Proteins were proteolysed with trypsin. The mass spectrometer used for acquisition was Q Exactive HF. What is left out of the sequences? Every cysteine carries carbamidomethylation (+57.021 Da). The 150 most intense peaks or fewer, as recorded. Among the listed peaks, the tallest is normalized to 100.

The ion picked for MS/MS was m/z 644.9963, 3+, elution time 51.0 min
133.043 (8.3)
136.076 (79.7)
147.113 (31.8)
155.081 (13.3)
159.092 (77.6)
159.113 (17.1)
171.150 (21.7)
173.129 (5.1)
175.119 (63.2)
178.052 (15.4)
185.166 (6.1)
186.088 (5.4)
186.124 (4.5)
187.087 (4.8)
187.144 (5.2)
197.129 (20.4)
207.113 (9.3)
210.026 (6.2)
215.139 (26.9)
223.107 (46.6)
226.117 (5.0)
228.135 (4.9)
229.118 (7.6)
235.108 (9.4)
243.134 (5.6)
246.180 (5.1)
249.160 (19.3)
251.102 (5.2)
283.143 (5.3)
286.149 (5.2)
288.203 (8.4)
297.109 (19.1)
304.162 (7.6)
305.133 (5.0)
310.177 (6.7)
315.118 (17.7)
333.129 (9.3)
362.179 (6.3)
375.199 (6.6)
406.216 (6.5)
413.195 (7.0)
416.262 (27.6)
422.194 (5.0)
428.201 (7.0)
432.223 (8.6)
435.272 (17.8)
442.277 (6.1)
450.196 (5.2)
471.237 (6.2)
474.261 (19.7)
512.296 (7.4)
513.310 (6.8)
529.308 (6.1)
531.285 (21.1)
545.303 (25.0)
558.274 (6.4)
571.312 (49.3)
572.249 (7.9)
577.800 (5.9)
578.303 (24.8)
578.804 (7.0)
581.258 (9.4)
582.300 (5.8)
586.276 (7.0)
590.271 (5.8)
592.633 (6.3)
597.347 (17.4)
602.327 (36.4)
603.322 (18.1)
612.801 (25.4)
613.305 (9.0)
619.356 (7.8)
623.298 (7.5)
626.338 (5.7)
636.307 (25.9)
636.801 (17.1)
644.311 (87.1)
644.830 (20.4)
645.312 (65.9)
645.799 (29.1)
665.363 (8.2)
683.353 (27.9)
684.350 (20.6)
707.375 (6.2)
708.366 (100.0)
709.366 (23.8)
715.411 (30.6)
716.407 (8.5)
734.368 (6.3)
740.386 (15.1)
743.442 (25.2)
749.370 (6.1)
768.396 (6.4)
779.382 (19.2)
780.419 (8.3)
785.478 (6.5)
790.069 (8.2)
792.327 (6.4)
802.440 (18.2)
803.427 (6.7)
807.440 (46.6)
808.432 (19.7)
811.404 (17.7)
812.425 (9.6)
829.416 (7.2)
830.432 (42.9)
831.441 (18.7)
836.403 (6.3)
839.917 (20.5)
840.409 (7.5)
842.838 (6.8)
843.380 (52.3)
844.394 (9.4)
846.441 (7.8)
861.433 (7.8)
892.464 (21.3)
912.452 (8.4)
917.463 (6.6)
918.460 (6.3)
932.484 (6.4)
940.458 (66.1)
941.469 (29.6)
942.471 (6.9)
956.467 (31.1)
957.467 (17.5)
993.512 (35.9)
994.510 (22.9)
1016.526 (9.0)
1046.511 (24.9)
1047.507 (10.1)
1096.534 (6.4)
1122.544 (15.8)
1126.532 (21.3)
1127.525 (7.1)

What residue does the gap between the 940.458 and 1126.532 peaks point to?
The gap is 186.074, which matches tryptophan (W), residue mass 186.079.

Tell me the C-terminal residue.
R, that is, arginine.

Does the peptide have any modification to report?
Yes. Reportable: deamidation on Q12.

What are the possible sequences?
RNLQNNAEWVYQ[Deamidated]GAIR (99%)

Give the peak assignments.
136.08 → immonium Y
159.09 → immonium W
175.12 → y1
288.20 → y2
362.18 → b6-NH3++
406.22 → b7++
416.26 → y4
512.30 → b4
545.30 → y5
626.34 → b5
708.37 → y6
709.37 → y6 isotope
740.39 → b6
807.44 → y7
811.40 → b7
940.46 → b8
941.47 → b8 isotope
942.47 → b8 2nd isotope
993.51 → y8
994.51 → y8 isotope
1122.54 → y9
1126.53 → b9

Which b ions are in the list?
b4, b5, b6, b7, b8 and b9.

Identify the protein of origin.
Apolipoprotein B-100 (APOB, P04114), residues 4106 to 4121.

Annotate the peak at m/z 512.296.
Identity of m/z 512.296: b4 - the first 4 residues (RNLQ), charge 1+.

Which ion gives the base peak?
You are looking at y6 at m/z 708.366, which corresponds to the last 6 residues (YQGAIR), charge 1+.